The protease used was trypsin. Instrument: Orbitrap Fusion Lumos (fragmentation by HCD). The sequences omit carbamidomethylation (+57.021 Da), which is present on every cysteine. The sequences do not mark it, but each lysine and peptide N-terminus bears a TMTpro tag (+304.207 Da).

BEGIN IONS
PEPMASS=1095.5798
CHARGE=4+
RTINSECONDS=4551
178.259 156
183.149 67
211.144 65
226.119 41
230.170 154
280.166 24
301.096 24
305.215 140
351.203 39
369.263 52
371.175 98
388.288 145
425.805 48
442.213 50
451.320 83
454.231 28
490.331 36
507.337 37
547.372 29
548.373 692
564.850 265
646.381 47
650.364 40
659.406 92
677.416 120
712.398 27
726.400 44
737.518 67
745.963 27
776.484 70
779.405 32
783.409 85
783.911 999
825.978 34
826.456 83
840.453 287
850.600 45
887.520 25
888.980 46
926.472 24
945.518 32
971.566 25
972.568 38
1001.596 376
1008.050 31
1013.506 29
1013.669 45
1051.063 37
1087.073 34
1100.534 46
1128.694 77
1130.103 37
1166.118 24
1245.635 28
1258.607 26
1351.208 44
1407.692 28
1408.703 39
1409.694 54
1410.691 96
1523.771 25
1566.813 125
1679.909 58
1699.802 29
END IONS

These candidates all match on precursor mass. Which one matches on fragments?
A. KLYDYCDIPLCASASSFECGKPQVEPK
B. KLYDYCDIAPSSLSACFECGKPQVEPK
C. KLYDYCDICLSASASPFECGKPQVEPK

Option A.

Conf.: high
Ions assigned:
- IP-CO internal, 183.149
- IP internal, 211.144
- PQ internal, 226.119
- whole tag, 305.215
- b1++, 369.263
- PLC internal, 371.175
- b2++, 425.805
- PLCA internal, 442.213
- y1, 451.320
- PQVE internal, 454.231
- GK internal, 490.331
- b3++, 507.337
- y2, 548.373
- b4++, 564.850
- b5++, 646.381
- CGK internal, 650.364
- y3-H2O, 659.406
- y3, 677.416
- b6++, 726.400
- b1, 737.518
- y8++, 745.963
- y4, 776.484
- ECGK internal, 779.405
- b7++, 783.911
- y9++, 825.978
- b8++, 840.453
- b2, 850.600
- y5-NH3, 887.520
- b9++, 888.980
- b10++, 945.518
- y6, 1001.596
- b3, 1013.669
- y13++, 1051.063
- b4, 1128.694
- y15++, 1130.103
- y17++, 1245.635
- b7, 1566.813
- b8, 1679.909